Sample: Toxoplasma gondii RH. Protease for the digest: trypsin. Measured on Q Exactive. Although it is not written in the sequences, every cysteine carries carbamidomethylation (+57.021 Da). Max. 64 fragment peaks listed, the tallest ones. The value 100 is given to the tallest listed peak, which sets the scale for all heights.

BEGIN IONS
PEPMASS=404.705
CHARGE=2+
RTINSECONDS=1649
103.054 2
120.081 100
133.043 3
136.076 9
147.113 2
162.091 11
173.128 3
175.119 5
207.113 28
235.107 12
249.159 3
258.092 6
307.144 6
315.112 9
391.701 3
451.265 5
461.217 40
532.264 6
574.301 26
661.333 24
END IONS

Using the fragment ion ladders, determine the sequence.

The precursor at m/z 404.705 with charge 2+ has a neutral mass of 807.395 Da.

y ladder, read from the C-terminal end, beginning with water plus a proton (19.018):
y1 147.113: +128.095 = K
y2 307.144: +160.031 = C(+57.02)
y4 461.217: +154.073 = a gap that fits G + P (order open)
y5 574.301: +113.084 = L/I
y6 661.333: +87.032 = S
Mass difference, last y ion to MH+: 147.07 = F

These singly charged ions give only part of the sequence: FSL(154.073 Da)CK. Any L could be I.

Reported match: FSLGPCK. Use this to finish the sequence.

GP weighs 154.074, for the gap of 154.073.
Peptide mass: 807.395 Da (calculated).

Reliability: near certain
Annotation: y1 147.113; y2 307.144; y4 461.217; y5 574.301; y6 661.333; b2 235.107; a2 207.113; PC internal 258.092; GPC internal 315.112; Imm-F 120.081; Imm-C(cam) 133.043